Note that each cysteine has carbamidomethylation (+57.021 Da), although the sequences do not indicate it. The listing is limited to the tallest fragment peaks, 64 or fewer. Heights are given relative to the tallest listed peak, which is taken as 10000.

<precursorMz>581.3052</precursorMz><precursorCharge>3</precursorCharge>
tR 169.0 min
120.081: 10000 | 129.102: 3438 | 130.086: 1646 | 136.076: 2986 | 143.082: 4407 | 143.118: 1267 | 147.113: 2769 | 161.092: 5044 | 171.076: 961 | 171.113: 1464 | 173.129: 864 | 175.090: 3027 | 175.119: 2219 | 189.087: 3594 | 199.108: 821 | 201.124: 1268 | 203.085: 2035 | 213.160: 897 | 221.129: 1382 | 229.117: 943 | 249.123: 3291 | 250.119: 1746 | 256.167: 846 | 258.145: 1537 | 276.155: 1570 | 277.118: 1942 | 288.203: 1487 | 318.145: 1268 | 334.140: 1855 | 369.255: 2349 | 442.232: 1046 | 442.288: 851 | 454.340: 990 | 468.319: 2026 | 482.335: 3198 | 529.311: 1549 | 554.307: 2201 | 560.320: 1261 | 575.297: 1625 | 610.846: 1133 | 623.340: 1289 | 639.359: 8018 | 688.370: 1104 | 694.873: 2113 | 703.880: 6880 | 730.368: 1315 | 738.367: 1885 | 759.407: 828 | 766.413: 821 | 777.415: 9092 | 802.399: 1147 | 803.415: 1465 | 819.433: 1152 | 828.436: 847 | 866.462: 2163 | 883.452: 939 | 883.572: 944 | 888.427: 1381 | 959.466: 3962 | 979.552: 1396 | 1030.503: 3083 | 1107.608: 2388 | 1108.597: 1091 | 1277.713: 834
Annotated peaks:
147.113 y1
276.155 y2
623.340 y5
738.367 y6
866.462 y7
979.552 y8
1107.608 y10
554.307 y10++
610.846 y11++
1277.713 y12
639.359 y12++
703.880 y13++
777.415 y14++
189.087 b2
129.102 y1-H2O
130.086 y1-NH3
258.145 y2-H2O
694.873 y13-H2O++
819.433 y15-NH3++
171.076 b2-H2O
318.145 b3-H2O
161.092 a2
575.297 parent-H2O+++
143.118 internal GL-CO
171.113 internal GL
221.129 internal TF-CO
249.123 internal TF
277.118 internal FE
334.140 internal FEG
120.081 imm. F
136.076 imm. Y
First choice: STFEGLGALKDYALEK
Reliability: 0.99
Molecular formula: C79H124N18O26; Mass error: +0.2 ppm; Share of listed intensity explained: 63%; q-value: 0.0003; Precursor neutral mass: 1740.894 Da; Stretches of unproven order: S1-T2, G7-A8, Y12-L14

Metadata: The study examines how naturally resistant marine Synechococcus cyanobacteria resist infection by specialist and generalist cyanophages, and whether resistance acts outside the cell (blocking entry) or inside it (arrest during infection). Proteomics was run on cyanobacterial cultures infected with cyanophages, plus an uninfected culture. Experimental condition: organism: Synechococcus; treatment: cyanophage infection. The sample was digested using trypsin. The mass spectrometer used was Q Exactive, with HCD as the fragmentation method.